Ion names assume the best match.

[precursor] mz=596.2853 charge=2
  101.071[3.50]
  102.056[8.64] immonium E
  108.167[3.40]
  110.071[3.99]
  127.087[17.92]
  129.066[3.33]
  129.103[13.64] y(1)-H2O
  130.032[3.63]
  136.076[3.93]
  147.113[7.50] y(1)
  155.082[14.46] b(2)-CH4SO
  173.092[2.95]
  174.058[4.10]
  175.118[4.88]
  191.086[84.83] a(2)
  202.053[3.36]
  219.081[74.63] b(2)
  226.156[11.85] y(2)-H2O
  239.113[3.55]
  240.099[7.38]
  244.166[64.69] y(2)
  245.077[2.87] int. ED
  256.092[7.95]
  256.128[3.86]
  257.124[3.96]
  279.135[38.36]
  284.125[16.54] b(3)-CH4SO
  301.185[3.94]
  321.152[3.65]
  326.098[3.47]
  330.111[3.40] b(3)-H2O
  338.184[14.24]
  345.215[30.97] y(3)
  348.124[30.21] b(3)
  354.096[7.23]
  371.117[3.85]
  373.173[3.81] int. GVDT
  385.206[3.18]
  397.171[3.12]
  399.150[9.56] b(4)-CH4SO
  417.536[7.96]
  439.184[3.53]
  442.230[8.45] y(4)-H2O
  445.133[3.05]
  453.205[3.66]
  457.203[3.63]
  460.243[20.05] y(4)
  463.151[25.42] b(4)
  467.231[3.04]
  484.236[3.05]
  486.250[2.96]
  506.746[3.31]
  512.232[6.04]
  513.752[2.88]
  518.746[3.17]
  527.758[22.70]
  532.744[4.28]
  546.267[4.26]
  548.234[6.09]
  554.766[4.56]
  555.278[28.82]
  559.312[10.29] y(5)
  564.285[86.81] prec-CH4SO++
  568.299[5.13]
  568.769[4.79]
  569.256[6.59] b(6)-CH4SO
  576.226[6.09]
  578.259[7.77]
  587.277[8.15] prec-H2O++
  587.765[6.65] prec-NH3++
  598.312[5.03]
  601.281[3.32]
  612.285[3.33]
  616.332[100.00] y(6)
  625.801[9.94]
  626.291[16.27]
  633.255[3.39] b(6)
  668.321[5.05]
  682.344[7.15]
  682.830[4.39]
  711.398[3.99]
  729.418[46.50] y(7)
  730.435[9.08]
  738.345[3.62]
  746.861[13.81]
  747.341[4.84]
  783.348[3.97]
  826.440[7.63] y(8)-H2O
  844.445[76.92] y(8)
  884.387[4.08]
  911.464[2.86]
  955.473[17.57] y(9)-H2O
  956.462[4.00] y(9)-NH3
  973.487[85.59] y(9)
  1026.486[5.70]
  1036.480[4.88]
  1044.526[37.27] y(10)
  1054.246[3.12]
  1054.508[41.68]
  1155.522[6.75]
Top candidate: M[+15.9949]AEDLGVDTPK
Estimated confidence: 0.99
Mods: oxidation on M1 | Monoisotopic mass: 1190.5489 Da | Bond coverage: 10 of 10 | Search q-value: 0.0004 | Measured neutral mass: 1190.556 Da | Stretches of unproven order: none

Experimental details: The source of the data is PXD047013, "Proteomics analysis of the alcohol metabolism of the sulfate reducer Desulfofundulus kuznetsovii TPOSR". Sample from Desulfofundulus sp. TPOSR. The study asks which enzymes a newly isolated thermophilic sulfate reducer uses to oxidise methanol, since its methyl transferase operon is incomplete. Cells were grown with sulfate and methanol, ethanol or lactate as electron donor, in medium with or without cobalt and vitamin B12, and whole-cell proteomes were compared by label-free quantification. Experimental condition: strain: TPOSR (DSM 110707); genome: GCF_011393055.1; material: cells; treatment: methanol (20 mM) as electron donor; time: mid-exponential phase. Digestion enzyme: trypsin. Spectra were acquired by HCD fragmentation; the instrument was Orbitrap Exploris 480.